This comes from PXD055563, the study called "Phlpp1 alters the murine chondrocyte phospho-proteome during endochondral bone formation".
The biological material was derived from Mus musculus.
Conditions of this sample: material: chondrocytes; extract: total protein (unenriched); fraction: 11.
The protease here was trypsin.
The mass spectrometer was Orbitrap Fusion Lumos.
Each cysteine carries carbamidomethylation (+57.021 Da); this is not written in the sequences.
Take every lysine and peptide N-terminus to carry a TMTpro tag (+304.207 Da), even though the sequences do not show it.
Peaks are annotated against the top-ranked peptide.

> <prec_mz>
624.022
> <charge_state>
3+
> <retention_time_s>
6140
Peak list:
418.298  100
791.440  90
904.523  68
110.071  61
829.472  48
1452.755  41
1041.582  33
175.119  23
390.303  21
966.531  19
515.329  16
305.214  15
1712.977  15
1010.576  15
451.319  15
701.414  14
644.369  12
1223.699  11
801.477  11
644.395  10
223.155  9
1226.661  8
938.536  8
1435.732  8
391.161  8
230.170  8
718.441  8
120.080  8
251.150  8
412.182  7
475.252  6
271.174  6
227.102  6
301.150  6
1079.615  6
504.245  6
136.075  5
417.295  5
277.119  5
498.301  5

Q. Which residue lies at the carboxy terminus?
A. R, arginine.

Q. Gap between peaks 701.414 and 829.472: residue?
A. Delta = 128.058; match: glutamine (Q) (residue mass 128.059).

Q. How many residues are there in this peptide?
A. Length: 13 residues.

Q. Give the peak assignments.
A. y(1) +R (175.119), y(4) +NLL (515.329), y(5) +E (644.369), y(6) +F (791.440), y(7) +L (904.523), y(8) +H (1041.582), y(12) (1452.755), b(1) +I (418.298), b(3) +PE (644.395), b(4) +G (701.414), b(5) +Q (829.472), b(6) +H (966.531), b(7) +L (1079.615), y(2)-NH3 (271.174), y(4)-NH3 (498.301), y(12)-NH3 (1435.732), b(6)-NH3^2 (475.252), a(1) (390.303), a(5) (801.477), a(6) (938.536), internal HL-CO (223.155), internal PE (227.102), internal HL (251.150), internal FE (277.119), internal FEN (391.161), internal PEGQ (412.182), internal LFEN (504.245), imm H (110.071), imm F (120.080), intact tag (305.214)

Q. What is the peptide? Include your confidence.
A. IPEGQHLFENLLR (almost certain)

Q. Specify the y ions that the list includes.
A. y1, y4, y5, y6, y7, y8 and y12.

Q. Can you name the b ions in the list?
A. b1, b3, b4, b5, b6 and b7.

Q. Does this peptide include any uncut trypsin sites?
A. It has none.